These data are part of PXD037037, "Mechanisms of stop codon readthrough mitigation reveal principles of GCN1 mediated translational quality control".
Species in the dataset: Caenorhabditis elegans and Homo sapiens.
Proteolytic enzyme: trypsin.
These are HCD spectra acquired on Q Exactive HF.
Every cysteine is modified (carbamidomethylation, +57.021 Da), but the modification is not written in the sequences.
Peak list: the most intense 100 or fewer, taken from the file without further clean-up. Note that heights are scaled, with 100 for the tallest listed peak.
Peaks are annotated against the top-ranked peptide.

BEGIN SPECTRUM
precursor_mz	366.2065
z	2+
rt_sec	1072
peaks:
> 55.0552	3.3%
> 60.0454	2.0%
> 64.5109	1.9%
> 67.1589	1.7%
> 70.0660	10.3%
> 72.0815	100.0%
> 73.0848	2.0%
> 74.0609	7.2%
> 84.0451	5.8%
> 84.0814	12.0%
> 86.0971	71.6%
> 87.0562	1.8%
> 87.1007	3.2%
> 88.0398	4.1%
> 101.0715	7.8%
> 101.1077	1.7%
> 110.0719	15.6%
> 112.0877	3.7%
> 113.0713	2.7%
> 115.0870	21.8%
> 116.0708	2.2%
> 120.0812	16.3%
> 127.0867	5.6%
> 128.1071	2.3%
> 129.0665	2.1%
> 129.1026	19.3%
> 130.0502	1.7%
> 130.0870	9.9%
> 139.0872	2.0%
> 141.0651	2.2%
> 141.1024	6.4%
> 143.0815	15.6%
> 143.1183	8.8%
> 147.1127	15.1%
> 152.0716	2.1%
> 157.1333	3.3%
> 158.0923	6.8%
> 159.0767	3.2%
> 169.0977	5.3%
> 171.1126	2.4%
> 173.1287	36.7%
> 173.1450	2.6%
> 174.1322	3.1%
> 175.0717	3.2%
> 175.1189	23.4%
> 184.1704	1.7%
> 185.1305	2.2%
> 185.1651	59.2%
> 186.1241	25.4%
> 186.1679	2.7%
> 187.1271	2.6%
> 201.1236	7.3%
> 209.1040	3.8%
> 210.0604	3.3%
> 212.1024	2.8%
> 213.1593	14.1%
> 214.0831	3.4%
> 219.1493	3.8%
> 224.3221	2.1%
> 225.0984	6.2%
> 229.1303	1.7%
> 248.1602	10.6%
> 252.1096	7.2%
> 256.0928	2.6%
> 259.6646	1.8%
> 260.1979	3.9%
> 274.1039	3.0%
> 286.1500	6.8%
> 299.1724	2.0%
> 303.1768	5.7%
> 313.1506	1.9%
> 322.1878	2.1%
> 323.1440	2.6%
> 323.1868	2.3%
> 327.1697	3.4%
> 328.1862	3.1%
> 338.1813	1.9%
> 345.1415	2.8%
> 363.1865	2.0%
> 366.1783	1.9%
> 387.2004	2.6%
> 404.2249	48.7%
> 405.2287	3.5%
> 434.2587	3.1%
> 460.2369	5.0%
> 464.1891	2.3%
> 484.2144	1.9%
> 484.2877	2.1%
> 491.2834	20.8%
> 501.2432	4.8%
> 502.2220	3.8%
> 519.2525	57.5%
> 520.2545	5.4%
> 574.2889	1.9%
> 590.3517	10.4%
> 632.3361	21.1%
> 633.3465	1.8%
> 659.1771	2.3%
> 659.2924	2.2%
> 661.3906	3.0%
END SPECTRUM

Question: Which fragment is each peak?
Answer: 175.1189 [y1 +R], 303.1768 [y3 +GA], 404.2249 [y4 +T], 519.2525 [y5 +D], 632.3361 [y6 +L], 213.1593 [b2 +VL], 328.1862 [b3 +D], 158.0923 [y1-NH3], 229.1303 [y2-NH3], 286.1500 [y3-NH3], 387.2004 [y4-NH3], 501.2432 [y5-H2O], 502.2220 [y5-NH3], 185.1651 [a2], 101.0715 [internal GA-CO], 129.0665 [internal GA], 141.0651 [internal TG-H2O], 159.0767 [internal TG], 256.0928 [internal DTG-H2O], 274.1039 [internal DTG], 345.1415 [internal DTGA], 72.0815 [V immonium], 74.0609 [T immonium], 86.0971 [L/I immonium], 88.0398 [D immonium], 112.0877 [R-NH3 immonium], 73.0848 [V immonium iso1], 87.1007 [L/I immonium iso1], 186.1679 [a2 iso1], 405.2287 [y4 iso1], 520.2545 [y5 iso1]

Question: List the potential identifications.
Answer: VLDTGAR (confidence 0.95)

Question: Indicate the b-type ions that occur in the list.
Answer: b2 and b3.

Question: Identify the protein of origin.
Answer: Peroxisomal catalase 1 (ctl-2, Q27487, Caenorhabditis elegans), residues 445 to 451.

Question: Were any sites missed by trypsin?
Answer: No, none.